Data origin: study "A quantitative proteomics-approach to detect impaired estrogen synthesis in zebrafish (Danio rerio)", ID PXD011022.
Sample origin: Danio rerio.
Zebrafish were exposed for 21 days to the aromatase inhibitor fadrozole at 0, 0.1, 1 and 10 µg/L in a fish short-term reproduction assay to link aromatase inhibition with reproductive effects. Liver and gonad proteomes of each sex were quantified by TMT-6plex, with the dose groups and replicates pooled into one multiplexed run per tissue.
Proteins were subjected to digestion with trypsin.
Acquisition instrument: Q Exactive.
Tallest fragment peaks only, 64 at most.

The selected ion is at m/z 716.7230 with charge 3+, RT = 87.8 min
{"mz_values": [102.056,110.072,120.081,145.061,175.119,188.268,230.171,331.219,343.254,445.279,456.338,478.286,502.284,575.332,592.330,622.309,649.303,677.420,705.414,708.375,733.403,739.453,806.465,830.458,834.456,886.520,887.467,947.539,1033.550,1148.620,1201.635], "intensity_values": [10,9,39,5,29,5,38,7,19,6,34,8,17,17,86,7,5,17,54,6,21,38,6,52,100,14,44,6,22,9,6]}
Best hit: [TMT6plex]-TFNIEISGGLGPSAGMVLR - 99%
Elemental formula: C92[13C]4H159N24[15N]O28S; Calculated mass: 2147.1612 Da; Bonds covered: 11 of 18; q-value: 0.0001; Organism: Danio rerio; Neutral mass: 2147.147 Da; Order not fixed by the main ion series: S7-G9, L10-G11, S13-A14, G15-L18
Annotation: 834.456 -> b5 | 592.330 -> b3 | 705.414 -> b4 | 830.458 -> y8 | 120.081 -> Imm-F | 230.171 -> cleaved tag | 175.119 -> y1 | 733.403 -> y7 | 677.420 -> a4 | 575.332 -> y5 | 102.056 -> Imm-E | 1148.620 -> b9 | 478.286 -> b2 | 331.219 -> b1 | 806.465 -> a5 | 947.539 -> b6 | 1201.635 -> y13 | 145.061 -> internal SG